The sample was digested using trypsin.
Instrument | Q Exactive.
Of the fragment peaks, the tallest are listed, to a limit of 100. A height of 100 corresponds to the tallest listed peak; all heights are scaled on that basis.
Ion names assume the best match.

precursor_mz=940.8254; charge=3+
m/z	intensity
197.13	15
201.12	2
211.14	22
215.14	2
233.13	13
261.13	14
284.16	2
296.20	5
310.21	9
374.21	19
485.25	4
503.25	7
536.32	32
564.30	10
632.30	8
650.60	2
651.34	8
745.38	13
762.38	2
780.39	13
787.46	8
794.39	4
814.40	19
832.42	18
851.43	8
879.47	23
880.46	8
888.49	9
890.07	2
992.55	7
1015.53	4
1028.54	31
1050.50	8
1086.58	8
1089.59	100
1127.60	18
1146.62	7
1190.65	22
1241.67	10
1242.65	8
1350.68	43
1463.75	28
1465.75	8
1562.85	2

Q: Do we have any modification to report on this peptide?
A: Yes, the peptide has oxidation on M1 and carbamidomethylation on C14.

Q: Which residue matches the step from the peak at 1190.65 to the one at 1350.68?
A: Gap: 160.03 | Match: cysteine (C) with carbamidomethylation | Residue mass: 160.03

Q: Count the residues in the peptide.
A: 24 residues in total.

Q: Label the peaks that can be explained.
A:
536.32  y4
651.34  y5 +D
780.39  y6 +E
879.47  y7 +V
992.55  y8 +L
1089.59  y9 +P
1190.65  y10 +T
1350.68  y11 +C(+57.02)
1463.75  y12 +L
1562.85  y13 +V
261.13  b2 +M(+15.99)L
374.21  b3 +L
503.25  b4 +E
632.30  b5 +E
745.38  b6 +I
832.42  b7 +S
1028.54  b9 +PV
1127.60  b10 +V
762.38  y6-H2O
1086.58  y19-NH3++
197.13  b2-CH4SO
310.21  b3-CH4SO
485.25  b4-H2O
814.40  b7-H2O
233.13  a2
201.12  internal IS
211.14  internal PL
284.16  internal SPV
296.20  internal PVV

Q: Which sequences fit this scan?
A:
* M(+15.99)LLEEISPVVMVLC(+57.02)TPLVEDTFLR (very strong)

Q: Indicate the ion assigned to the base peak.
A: The m/z 1089.59 peak is y9, meaning the last 9 residues (PLVEDTFLR), charge 1+.

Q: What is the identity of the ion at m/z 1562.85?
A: The m/z 1562.85 peak is y13, meaning the last 13 residues (VLCTPLVEDTFLR), charge 1+.

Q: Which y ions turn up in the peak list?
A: y4, y5, y6, y7, y8, y9, y10, y11, y12 and y13.